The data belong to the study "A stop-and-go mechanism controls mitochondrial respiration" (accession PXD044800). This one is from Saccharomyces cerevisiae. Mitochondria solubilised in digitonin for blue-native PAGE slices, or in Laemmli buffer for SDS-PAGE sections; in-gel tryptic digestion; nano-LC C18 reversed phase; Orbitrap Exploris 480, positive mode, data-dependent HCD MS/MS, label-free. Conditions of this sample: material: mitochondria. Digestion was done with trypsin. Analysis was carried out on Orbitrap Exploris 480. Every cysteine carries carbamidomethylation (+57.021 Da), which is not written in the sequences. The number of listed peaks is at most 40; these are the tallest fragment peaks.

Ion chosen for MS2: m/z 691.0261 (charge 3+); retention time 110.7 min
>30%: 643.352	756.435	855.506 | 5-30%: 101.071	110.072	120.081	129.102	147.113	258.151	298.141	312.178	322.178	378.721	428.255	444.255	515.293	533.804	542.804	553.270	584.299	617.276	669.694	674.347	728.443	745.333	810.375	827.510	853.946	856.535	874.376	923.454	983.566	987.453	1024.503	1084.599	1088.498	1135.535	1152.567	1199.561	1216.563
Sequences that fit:
- RSTVAQLVQTLEQHDAM[Oxidation]K - 99%
Mods: oxidation on M17; Molecular formula: C86H147N27O30S; Calculated monoisotopic mass: 2070.0528 Da; Precursor error: +1.8 ppm; Intensity explained: 86%; Backbone bonds with an ion: 12 of 17; Source protein: ATP synthase subunit alpha, mitochondrial (ATP1, P07251); Protein positions: 247-264; Protein's organism: Saccharomyces cerevisiae; Measured neutral mass: 2070.056 Da; Stretches of unproven order: R1-V4, H14-D15, A16-M17
Interpreted peaks:
immonium Q: 101.071
immonium H: 110.072
y1-18: 129.102
y1: 147.113
b5^2+: 258.151
b6^2+: 322.178
b7^2+: 378.721
b8^2+: 428.255
b4: 444.255
b5: 515.293
b10-18^2+: 533.804
b10^2+: 542.804
y5-64: 553.270
y5: 617.276
b6: 643.352
precursor-64^3+: 669.694
a7: 728.443
y6: 745.333
b7: 756.435
y7-64: 810.375
a8: 827.510
b15^2+: 853.946
b8: 855.506
y7: 874.376
y8-64: 923.454
b9: 983.566
y8: 987.453
y9-64: 1024.503
b10: 1084.599
y9: 1088.498
y10-64: 1152.567
y10: 1216.563